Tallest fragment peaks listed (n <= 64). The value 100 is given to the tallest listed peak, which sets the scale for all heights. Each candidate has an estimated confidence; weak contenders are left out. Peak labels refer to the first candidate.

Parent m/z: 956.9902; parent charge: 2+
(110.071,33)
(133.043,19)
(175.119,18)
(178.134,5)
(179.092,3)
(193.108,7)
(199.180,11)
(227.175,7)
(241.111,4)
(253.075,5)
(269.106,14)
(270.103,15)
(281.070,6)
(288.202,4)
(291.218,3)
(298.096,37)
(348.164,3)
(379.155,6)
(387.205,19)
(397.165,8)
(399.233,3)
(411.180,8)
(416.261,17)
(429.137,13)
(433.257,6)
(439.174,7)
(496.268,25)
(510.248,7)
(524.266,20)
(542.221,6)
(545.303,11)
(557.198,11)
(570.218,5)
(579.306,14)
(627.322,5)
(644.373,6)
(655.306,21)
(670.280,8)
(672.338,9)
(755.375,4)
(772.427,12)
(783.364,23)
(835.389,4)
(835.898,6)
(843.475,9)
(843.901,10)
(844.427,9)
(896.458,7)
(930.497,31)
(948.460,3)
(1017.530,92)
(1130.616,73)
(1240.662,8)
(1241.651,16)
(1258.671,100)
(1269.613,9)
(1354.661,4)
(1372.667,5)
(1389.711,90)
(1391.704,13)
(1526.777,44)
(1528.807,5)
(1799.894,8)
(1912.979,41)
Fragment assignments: 175.12 = y1 +R, 288.20 = y2 +L, 416.26 = y3 +Q, 545.30 = y4 +E, 644.37 = y5 +V, 772.43 = y6 +Q, 843.48 = y7 +A, 930.50 = y8 +S, 1017.53 = y9 +S, 1130.62 = y10 +L, 1258.67 = y11 +Q, 1389.71 = y12 +M, 1526.78 = y13 +H, 843.90 = y14(2+) +C[+57.0215], 1799.89 = y15 +L, 227.18 = b2 +IL, 387.21 = b3 +C[+57.0215], 524.27 = b4 +H, 655.31 = b5 +M, 783.36 = b6 +Q, 896.46 = b7 +L, 1269.61 = b11, 399.23 = y3-17, 1240.66 = y11-18, 1241.65 = y11-17, 755.38 = y13-17(2+), 835.39 = y14-17(2+), 199.18 = a2, 496.27 = a4, 1912.98 = prec, 241.11 = internal HM-28, 269.11 = internal HM, 270.10 = internal C[+57.0215]H-28, 298.10 = internal C[+57.0215]H, 397.17 = internal HMQ, 411.18 = internal LC[+57.0215]H, 429.14 = internal C[+57.0215]HM, 510.25 = internal HMQL, 542.22 = internal LC[+57.0215]HM, 557.20 = internal C[+57.0215]HMQ, 110.07 = H immonium, 133.04 = C(cam) immonium, 835.90 = y14-17(2+) isotope
Peptide: ILC[+57.0215]HMQLSSAQVEQLR
Probability: 99%
Precursor error: -0.0 ppm; Matched intensity: 88%; Bond coverage: 15 of 15; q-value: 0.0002; Residues whose order the peaks leave open: none

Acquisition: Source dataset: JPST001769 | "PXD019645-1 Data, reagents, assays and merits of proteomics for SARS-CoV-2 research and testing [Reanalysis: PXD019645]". Cleaved with trypsin. What were the spectra measured on? Orbitrap Fusion Lumos.